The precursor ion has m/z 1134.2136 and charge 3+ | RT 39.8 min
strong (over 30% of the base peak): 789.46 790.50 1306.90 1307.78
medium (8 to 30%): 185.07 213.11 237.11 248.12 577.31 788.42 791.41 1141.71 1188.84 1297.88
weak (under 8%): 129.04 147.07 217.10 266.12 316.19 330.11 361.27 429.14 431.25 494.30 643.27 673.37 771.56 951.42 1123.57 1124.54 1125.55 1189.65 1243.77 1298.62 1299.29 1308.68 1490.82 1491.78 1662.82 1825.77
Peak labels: 147.07 y1 +K | 361.27 y3 +TL | 789.46 y7 | 185.07 b3(2+) +THE | 1306.90 b21(2+) | 129.04 y1-H2O | 771.56 y7-H2O | 1297.88 b21-H2O(2+) | 790.50 y7 M+1
First choice: THERIHTGEKPYQC(cam)SHC(cam)QKSFSNLNTLK, fairly high, 90%
Modifications: carbamidomethylation on C14 and carbamidomethylation on C17; Chemical formula: C144H226N46O46S2; Monoisotopic mass: 3399.6201 Da; Precursor mass error: -0.3 ppm; Share of listed intensity explained: 51%; Protein match: Uncharacterized protein (LOC141375508, A0AC58G671); Residues: 1003-1030; Residues the ladder does not order: T1-E3, R4-F21, S22-N25, T26-L27

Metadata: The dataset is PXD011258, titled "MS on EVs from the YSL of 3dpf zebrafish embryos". The material is from Danio rerio. For digestion, trypsin was used. Fragmentation by HCD; spectra measured on LTQ Orbitrap. The fragment scans are low resolution (about ±0.5 m/z).